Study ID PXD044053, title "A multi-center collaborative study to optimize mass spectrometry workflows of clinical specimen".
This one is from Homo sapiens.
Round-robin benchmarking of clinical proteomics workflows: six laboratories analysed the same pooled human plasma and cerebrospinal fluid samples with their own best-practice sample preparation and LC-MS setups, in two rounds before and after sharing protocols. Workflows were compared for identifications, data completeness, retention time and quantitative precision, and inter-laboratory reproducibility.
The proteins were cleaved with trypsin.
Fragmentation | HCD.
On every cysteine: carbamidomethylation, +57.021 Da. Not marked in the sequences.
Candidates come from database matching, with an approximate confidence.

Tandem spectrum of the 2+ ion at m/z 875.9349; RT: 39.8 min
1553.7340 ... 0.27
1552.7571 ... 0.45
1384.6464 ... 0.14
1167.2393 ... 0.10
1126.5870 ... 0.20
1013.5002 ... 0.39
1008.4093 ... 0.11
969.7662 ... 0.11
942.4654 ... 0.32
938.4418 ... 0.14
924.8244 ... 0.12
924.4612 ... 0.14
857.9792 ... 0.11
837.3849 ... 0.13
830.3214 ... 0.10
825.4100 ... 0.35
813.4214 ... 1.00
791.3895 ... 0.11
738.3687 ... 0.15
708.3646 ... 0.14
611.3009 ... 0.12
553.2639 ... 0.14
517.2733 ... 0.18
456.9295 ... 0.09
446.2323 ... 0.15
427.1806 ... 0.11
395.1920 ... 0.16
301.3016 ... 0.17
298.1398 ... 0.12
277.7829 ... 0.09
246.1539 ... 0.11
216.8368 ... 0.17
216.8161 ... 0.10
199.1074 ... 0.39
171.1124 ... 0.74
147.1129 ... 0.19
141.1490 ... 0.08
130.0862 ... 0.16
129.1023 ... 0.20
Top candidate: TPPAEELAEPQAAGGGQK
Chance of being right: 99%
Calculated monoisotopic mass: 1749.8533 Da | Mass error: +1.1 ppm | Bond coverage: 9 of 17 | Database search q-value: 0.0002 | Protein's organism: Homo sapiens | Precursor neutral mass: 1749.855 Da
Fragment annotation:
y1-H2O: 129.1023
y1-NH3: 130.0862
y1: 147.1129
a2: 171.1124
b2: 199.1074
int(PAE): 298.1398
int(PPAE): 395.1920
int(PAEE): 427.1806
y5: 446.2323
y6: 517.2733
int(PAEELA): 611.3009
b7: 738.3687
b8-H2O: 791.3895
y9: 813.4214
y17²⁺: 825.4100
y10-H2O: 924.4612
b9: 938.4418
y10: 942.4654
y11: 1013.5002
y12: 1126.5870
y16: 1552.7571